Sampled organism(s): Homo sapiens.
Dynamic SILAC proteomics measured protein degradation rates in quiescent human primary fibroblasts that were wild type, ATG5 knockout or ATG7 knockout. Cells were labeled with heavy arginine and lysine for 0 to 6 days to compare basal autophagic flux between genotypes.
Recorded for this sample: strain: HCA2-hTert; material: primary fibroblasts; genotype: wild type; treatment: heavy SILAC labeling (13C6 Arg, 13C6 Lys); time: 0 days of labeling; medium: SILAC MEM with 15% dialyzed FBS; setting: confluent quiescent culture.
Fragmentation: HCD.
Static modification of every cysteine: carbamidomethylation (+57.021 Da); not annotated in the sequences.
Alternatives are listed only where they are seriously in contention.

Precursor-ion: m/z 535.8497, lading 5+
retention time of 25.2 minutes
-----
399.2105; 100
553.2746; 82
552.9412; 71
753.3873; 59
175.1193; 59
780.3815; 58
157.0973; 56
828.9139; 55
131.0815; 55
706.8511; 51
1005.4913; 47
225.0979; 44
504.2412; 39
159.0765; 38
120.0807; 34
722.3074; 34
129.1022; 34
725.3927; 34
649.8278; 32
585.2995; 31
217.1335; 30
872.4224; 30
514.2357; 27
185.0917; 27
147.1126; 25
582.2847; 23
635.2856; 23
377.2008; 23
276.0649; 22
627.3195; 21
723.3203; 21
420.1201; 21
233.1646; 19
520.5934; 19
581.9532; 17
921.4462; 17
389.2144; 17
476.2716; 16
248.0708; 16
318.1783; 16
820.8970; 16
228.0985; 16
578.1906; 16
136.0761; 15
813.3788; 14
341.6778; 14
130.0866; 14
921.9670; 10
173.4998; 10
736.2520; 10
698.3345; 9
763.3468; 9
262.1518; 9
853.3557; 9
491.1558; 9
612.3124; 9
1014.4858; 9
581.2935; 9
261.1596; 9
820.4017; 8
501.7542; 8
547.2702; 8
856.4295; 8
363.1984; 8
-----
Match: SASAGSCDVPSPFNHRPGSHLDSHR - very high, 99%
PTMs: only the fixed ones
Monoisotopic mass: 2674.2055 Da
Error: +2.5 ppm
Matched intensity: 63%
Source protein: Drebrin (DBN1, Q16643)
Precursor neutral mass: 2674.212 Da
Residues whose order the peaks leave open: S1-A2, S3-D8, V9-P10, P17-H20, S23-H24
Fragment assignments:
-----
399.2105; 100 = y3
553.2746; 82 = y14+++ 13C
552.9412; 71 = y14+++
753.3873; 59 = ?
175.1193; 59 = y1
780.3815; 58 = y13++
157.0973; 56 = PS-CO internal
828.9139; 55 = y14++
131.0815; 55 = a2
706.8511; 51 = y12++
1005.4913; 47 = y9
225.0979; 44 = SH internal
504.2412; 39 = ?
159.0765; 38 = b2
120.0807; 34 = F immonium
722.3074; 34 = ?
129.1022; 34 = ?
725.3927; 34 = ?
649.8278; 32 = y11++
585.2995; 31 = ?
217.1335; 30 = ?
872.4224; 30 = y15++
514.2357; 27 = y4
185.0917; 27 = PS internal
147.1126; 25 = ?
582.2847; 23 = y15+++ 13C
635.2856; 23 = ?
377.2008; 23 = ?
276.0649; 22 = CD internal
627.3195; 21 = y5
723.3203; 21 = ?
420.1201; 21 = GSCD internal
233.1646; 19 = ?
520.5934; 19 = y13+++
581.9532; 17 = y15+++
921.4462; 17 = ?
389.2144; 17 = ?
476.2716; 16 = ?
248.0708; 16 = SC internal
318.1783; 16 = ?
820.8970; 16 = y14-NH3++ 13C
228.0985; 16 = b3-H2O
578.1906; 16 = ?
136.0761; 15 = ?
813.3788; 14 = ?
341.6778; 14 = ?
130.0866; 14 = ?
921.9670; 10 = ?
173.4998; 10 = ?
736.2520; 10 = b8
698.3345; 9 = y12-NH3++
763.3468; 9 = ?
262.1518; 9 = ?
853.3557; 9 = ?
491.1558; 9 = ?
612.3124; 9 = ?
1014.4858; 9 = ?
581.2935; 9 = y10++
261.1596; 9 = ?
820.4017; 8 = y14-NH3++
501.7542; 8 = ?
547.2702; 8 = ?
856.4295; 8 = ?
363.1984; 8 = ?
-----